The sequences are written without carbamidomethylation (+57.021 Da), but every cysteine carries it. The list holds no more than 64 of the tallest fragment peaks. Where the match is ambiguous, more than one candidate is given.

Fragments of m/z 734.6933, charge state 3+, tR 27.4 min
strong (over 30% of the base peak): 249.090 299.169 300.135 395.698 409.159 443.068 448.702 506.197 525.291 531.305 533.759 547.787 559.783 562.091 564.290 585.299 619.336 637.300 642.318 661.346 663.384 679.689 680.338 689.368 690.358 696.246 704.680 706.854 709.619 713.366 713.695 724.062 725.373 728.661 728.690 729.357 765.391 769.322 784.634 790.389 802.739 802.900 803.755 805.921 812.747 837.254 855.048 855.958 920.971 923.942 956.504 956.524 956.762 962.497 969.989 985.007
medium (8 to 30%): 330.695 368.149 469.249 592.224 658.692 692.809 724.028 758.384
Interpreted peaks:
ion	m/z
y6	790.389
y6^2+	395.698
y8^2+	533.759
y12^2+	805.921
y14^2+	920.971
b2	249.090
b5	592.224
b10^2+	642.318
b11^2+	706.854
b9-18^2+	559.783
parent-64^3+	713.366
parent-18^3+	728.690
parent-64^3+ iso1	713.695
First choice: M[Oxidation]TLDDFRIKFEMEQNLR
Chance of being right: 90%
Not ruled out: none in contention
PTMs: oxidation on M1
Chemical formula: C95H152N26O30S2
Bond coverage: 6 of 16
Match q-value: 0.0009
Neutral mass: 2201.058 Da
Order taken from the database: M1-T2, F6-K9, M12-R17

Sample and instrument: Biological source: Chromera velia. Conditions of this sample: extract: in-gel tryptic digest. Enzyme: trypsin. Tandem mass spectra were obtained on timsTOF SCP.